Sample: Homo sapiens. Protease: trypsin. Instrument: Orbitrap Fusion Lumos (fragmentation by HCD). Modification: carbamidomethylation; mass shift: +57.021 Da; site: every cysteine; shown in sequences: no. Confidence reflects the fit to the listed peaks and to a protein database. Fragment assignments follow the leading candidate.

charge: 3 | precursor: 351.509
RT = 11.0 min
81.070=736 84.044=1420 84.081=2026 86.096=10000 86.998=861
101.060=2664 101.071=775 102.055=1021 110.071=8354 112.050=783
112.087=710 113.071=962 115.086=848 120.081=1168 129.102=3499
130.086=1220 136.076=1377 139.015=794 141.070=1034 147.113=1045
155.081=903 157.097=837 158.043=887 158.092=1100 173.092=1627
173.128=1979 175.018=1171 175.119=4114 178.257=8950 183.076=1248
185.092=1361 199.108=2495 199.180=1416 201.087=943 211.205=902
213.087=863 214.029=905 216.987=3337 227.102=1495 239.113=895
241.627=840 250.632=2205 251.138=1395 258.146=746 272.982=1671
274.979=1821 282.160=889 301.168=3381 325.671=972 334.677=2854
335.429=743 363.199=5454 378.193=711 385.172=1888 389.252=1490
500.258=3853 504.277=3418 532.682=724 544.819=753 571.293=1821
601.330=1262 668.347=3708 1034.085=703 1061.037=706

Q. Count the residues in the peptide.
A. Its length is 10 residues.

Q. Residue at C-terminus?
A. Arginine (R).

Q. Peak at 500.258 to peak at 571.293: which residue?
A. Observed 71.035, residue mass 71.037, matched to alanine (A).

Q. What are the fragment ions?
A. 175.119 is y1 | 363.199 is y3 | 500.258 is y4 | 250.632 is y4^2 | 571.293 is y5 | 668.347 is y6 | 334.677 is y6^2 | 378.193 is y7^2 | 227.102 is b2 | 385.172 is b4 | 158.092 is y1-NH3 | 241.627 is y4-H2O^2 | 325.671 is y6-H2O^2 | 199.108 is a2 | 84.044 is imm E-H2O | 102.055 is imm E | 110.071 is imm H | 112.087 is imm R-NH3

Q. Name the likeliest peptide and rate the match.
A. PEASPAHTSR [confident, 99%]

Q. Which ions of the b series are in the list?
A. b2 and b4.

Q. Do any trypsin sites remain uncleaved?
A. No missed cleavages.

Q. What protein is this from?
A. Acyl-CoA dehydrogenase family member 10 (ACAD10, Q6JQN1), residues 640 to 649.